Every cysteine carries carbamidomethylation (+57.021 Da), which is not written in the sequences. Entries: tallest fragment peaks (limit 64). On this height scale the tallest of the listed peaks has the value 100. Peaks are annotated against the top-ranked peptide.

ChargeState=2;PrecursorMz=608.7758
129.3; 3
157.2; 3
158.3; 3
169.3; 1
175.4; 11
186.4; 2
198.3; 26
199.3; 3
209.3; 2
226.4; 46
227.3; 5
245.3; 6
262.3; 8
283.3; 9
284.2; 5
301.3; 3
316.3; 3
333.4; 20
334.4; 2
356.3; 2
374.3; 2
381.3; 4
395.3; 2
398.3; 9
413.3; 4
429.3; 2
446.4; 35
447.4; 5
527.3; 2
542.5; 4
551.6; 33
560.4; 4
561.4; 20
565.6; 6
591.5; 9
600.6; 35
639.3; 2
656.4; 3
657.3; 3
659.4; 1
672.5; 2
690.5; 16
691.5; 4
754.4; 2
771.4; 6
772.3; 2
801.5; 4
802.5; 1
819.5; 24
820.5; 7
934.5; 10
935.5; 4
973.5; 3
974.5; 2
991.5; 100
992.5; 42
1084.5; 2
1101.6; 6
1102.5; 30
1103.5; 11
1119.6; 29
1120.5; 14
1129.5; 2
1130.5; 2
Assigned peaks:
- 157.2: y1-H2O
- 158.3: y1-NH3
- 175.4: y1
- 198.3: a2
- 226.4: b2
- 245.3: y2-NH3
- 262.3: y2
- 283.3: b3
- 316.3: y3-NH3
- 333.4: y3
- 381.3: b4-NH3
- 398.3: b4
- 446.4: y4
- 447.4: y4 M+1
- 527.3: b5
- 551.6: y10-H2O²⁺
- 560.4: y10²⁺
- 561.4: y5
- 639.3: b6-NH3
- 656.4: b6
- 672.5: y6-H2O
- 690.5: y6
- 691.5: y6 M+1
- 754.4: b7-NH3
- 771.4: b7
- 772.3: b7 M+1
- 801.5: y7-H2O
- 819.5: y7
- 820.5: y7 M+1
- 934.5: y8
- 935.5: y8 M+1
- 973.5: y9-H2O
- 991.5: y9
- 992.5: y9 M+1
- 1101.6: y10-H2O
- 1102.5: y10-NH3
- 1103.5: y10-NH3 M+1
- 1119.6: y10
- 1120.5: y10 M+1
Likeliest peptide: PQGDEEDIASR
Reliability: firm
Alternatives: n/a
Theoretical neutral mass: 1215.5368 Da
Precursor error: +0.2 ppm
Cleavages seen: 10 of 10
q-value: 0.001
Precursor neutral mass: 1215.537 Da
Peptide ends: one end was not made by the enzyme
Residues whose order the peaks leave open: none

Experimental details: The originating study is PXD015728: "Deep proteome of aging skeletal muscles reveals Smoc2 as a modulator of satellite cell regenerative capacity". Species: Homo sapiens. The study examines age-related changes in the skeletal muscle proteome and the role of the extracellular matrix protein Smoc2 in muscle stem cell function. Digestion enzyme: trypsin. Spectrometer: Orbitrap Fusion Lumos. Fragments were measured at unit resolution, so match them within 0.5 m/z.